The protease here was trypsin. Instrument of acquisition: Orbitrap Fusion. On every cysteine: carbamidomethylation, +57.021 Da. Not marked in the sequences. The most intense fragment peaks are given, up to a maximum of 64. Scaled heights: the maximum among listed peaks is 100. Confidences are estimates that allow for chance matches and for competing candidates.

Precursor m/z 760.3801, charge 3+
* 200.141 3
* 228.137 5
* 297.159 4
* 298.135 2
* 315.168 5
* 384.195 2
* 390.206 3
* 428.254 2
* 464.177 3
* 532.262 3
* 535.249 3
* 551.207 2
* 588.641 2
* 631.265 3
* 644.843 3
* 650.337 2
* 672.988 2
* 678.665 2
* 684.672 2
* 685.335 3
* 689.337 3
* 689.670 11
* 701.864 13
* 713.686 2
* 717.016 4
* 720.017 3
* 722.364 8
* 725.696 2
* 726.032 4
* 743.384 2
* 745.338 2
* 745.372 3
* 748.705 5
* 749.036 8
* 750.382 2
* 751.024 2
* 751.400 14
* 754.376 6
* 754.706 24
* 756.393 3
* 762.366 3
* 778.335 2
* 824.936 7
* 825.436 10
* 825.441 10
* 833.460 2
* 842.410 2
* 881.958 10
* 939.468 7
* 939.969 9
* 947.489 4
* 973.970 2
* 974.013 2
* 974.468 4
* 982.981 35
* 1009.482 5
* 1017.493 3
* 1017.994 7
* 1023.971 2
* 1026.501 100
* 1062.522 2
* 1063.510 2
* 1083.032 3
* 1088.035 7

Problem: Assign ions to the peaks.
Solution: 1026.501 = y18++, 982.981 = y17++, 754.706 = precursor-NH3+++, 751.400 = y13++, 701.864 = y12++, 881.958 = y15++, 825.436 = y14++ isotope, 825.441 = y14++ isotope, 939.969 = y16++ isotope, 722.364 = y19+++, 1017.994 = y18-NH3++, 824.936 = y14++, 939.468 = y16++, 754.376 = precursor-H2O+++, 228.137 = b2, 315.168 = b3, 947.489 = y8, 974.468 = y17-NH3++, 297.159 = b3-H2O, 1083.032 = y19++, 390.206 = y3, 1017.493 = y18-H2O++, 464.177 = int SDNF, 644.843 = y11++, 631.265 = b6, 200.141 = a2, 778.335 = b7, 298.135 = b3-NH3, 973.970 = y17-H2O++, 684.672 = y18+++, 1062.522 = y9

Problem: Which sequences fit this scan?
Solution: NLSSDNFVNLLDDSNKLTNR 99%